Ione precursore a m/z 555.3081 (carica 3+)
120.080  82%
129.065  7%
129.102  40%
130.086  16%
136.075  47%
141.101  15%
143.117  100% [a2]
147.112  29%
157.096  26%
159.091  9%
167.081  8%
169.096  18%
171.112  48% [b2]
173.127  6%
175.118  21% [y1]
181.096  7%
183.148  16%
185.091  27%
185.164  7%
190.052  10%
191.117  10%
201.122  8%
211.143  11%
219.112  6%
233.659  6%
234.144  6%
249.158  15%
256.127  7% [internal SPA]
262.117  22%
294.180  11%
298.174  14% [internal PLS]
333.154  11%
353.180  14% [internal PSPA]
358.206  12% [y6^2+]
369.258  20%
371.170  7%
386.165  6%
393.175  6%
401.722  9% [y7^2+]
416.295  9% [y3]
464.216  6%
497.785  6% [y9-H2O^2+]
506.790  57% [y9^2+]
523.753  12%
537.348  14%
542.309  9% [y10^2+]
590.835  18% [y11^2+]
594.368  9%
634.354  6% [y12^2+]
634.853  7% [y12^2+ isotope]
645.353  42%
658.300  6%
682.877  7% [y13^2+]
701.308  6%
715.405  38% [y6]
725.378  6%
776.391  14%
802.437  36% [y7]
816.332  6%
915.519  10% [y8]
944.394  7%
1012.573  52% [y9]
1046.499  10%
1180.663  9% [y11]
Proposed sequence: GIEPSPAPLSPSDIKR
Match confidence: 0.99
Other possibilities: none
Modifications: none | Elemental formula: C73H122N20O24 | Precursor mass error: +5.0 ppm | Source protein: Ubiquitin recognition factor in ER-associated degradation protein 1 (UFD1, A0A671TFY7) | Species: Sparus aurata | Order not shown by the fragments: G1-I2, P11-D13, I14-K15

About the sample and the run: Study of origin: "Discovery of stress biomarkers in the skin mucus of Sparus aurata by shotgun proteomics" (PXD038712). The analysed material came from Sparus aurata. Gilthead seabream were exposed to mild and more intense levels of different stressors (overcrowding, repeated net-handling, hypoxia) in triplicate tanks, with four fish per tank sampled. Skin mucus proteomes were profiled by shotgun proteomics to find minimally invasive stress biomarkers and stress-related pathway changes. Recorded for this sample: material: skin mucus; treatment: hypoxia. The proteins had been digested by trypsin. Data were collected on Q Exactive.